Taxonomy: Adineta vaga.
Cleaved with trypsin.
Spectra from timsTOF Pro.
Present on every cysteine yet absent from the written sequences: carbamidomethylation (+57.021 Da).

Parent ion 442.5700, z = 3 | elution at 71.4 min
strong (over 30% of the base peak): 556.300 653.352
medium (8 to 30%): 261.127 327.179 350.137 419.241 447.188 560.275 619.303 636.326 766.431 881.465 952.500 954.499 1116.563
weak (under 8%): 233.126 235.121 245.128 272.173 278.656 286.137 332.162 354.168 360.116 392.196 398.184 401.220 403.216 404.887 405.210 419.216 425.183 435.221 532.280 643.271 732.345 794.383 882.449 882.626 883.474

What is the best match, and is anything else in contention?
IPYADIPHFPR (high)

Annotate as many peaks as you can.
[(272.173, "y2"), (419.241, "y3"), (556.300, "y4"), (278.656, "y4(2+)"), (653.352, "y5"), (327.179, "y5(2+)"), (766.431, "y6"), (881.465, "y7"), (952.500, "y8"), (560.275, "b5"), (636.326, "y5-NH3"), (532.280, "a5"), (235.121, "PH internal"), (245.128, "FP internal"), (332.162, "PYA internal"), (350.137, "YAD internal"), (447.188, "PYAD internal")]

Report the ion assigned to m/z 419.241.
Ion: y3. m/z: 419.241. Corresponds to the last 3 residues (FPR), charge 1+.

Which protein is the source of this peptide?
Purine nucleoside phosphorylase (XAT740_LOCUS20147, A0A814RNK1, Adineta ricciae), residues 695 to 705.

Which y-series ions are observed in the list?
y2, y3, y4, y5, y6, y7 and y8.